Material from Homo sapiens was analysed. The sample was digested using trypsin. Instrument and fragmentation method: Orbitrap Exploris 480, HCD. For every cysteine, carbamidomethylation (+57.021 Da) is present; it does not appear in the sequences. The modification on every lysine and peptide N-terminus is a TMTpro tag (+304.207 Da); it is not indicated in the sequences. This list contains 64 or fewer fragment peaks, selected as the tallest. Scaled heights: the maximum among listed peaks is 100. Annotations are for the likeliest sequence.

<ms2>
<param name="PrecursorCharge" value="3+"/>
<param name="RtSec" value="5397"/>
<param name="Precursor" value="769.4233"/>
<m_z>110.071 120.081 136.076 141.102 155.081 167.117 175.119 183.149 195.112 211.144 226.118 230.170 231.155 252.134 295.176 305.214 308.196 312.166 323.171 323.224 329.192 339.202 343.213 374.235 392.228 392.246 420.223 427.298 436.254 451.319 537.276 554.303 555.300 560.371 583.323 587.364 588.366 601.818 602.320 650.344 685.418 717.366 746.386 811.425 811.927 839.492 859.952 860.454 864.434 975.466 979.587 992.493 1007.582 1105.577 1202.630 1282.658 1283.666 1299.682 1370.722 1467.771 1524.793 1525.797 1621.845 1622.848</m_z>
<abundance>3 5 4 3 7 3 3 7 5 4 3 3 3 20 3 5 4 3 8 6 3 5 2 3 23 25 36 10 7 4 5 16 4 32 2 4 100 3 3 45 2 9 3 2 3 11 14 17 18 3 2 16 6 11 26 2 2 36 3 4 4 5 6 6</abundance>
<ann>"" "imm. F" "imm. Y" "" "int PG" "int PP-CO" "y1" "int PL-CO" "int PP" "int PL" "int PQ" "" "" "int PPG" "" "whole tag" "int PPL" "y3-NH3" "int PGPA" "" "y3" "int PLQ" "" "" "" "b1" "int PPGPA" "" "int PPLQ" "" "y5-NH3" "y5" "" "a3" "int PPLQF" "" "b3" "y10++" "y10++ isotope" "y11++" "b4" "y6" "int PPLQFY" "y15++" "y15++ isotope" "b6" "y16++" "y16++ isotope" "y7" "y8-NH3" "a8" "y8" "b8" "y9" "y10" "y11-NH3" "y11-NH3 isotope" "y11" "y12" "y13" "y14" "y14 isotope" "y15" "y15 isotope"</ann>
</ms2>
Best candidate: SPVPPGPAPPLQFYPQGPR (confident, 99%)
Matched intensity: 89%
Bond coverage: 15 of 18
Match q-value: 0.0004
Species: Homo sapiens
Measured neutral mass: 2305.248 Da
Order not fixed by the main ion series: P2-V3, P15-Q16, G17-P18